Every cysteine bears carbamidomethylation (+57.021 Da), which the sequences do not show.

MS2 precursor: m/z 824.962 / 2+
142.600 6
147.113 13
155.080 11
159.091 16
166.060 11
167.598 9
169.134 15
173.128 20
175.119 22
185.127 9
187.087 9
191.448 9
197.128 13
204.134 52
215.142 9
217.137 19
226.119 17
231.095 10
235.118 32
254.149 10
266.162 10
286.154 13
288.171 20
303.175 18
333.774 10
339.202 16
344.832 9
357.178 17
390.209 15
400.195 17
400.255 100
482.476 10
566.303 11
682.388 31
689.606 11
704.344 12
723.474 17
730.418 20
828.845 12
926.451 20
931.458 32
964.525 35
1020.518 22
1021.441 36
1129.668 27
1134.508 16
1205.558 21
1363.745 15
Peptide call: VWPHKDYPLIPVGK [highly likely]
Mods: none | Calculated monoisotopic mass: 1647.9137 Da | Bonds covered: 6 of 13 | Species: Homo sapiens | Stretches of unproven order: V1-W2, P3-H4, K5-Y7, P8-I10, P11-V12
Marked peaks:
mz,ion
147.113,y1 +K
204.134,y2 +G
400.255,y4 +PV
723.474,y7 +PLI
1129.668,y10 +KDY
682.388,y12²⁺ +PH
286.154,b2 +VW
926.451,b7
254.149,PVG internal
159.091,immonium W

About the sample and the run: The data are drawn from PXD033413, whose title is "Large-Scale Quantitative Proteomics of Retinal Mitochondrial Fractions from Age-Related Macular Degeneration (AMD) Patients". The sample was sourced from Homo sapiens. Sample details: material: retinal pigment epithelium, organelle-enriched fraction; clinical group: no AMD (Minnesota Grading System stage 1). Protein cleavage by trypsin. Measured on Orbitrap Fusion Lumos.